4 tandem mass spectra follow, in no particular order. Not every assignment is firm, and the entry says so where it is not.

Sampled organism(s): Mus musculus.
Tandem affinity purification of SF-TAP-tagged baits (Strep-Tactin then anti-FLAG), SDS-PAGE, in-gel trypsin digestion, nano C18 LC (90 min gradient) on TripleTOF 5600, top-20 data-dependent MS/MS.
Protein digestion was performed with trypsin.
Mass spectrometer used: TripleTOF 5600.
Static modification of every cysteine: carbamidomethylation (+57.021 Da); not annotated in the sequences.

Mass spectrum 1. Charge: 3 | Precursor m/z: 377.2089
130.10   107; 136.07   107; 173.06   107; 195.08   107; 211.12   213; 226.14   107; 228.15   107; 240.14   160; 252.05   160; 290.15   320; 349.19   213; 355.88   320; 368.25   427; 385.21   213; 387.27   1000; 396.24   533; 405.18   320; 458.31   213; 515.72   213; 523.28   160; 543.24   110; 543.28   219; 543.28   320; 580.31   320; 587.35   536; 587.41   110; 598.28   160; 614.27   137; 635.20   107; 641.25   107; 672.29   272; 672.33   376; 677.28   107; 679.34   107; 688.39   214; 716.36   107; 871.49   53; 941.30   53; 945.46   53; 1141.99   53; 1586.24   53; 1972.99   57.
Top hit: ARPAM(+15.99)EAVIR
Confidence in the match: confident
Lower-ranked matches: none
Ion assignments: y3 = 387.27 | y5 = 587.35 | b4 = 396.24 | a4 = 368.25 | b6 = 672.33 | precursor-CH4SO(3+) = 355.88 | b5 = 543.28 | b2-NH3 = 211.12 | y4 = 458.31 | b2 = 228.15 | y6-H2O = 716.36

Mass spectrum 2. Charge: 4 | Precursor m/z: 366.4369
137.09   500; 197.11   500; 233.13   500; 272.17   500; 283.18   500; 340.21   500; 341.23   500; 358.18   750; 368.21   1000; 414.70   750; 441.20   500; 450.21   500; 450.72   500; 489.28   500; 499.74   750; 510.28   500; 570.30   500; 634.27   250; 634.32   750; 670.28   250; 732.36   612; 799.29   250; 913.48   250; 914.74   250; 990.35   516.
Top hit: GRPGPVAGHSQM(+15.99)PR
Confidence in the match: probable
Lower-ranked matches: none
Ion assignments: b4 = 368.21 | y7(2+) = 414.70 | y9(2+) = 499.74 | y5 = 634.32 | b2-NH3 = 197.11 | b5(2+) = 233.13 | y2 = 272.17 | a3 = 283.18 | a4 = 340.21 | y8-H2O(2+) = 441.20 | y8(2+) = 450.21 | y8(2+) M+1 = 450.72 | y5-CH4SO = 570.30

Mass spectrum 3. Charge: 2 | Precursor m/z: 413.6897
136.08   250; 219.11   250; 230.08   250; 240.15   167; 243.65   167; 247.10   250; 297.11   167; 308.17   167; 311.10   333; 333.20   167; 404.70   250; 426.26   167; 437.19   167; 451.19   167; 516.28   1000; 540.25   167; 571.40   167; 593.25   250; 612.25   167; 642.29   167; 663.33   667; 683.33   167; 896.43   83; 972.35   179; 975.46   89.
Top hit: YM(+15.99)GPAGSK
Confidence in the match: probable
Lower-ranked matches: none
Ion assignments: y6 = 516.28 | y7 = 663.33 | b2 = 311.10 | immonium Y = 136.08 | b6 = 593.25

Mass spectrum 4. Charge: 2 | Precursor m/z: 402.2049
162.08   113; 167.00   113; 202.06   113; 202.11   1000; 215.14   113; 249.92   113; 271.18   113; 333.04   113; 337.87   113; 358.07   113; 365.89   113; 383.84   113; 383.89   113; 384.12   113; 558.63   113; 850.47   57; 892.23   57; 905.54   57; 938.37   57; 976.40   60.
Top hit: unidentified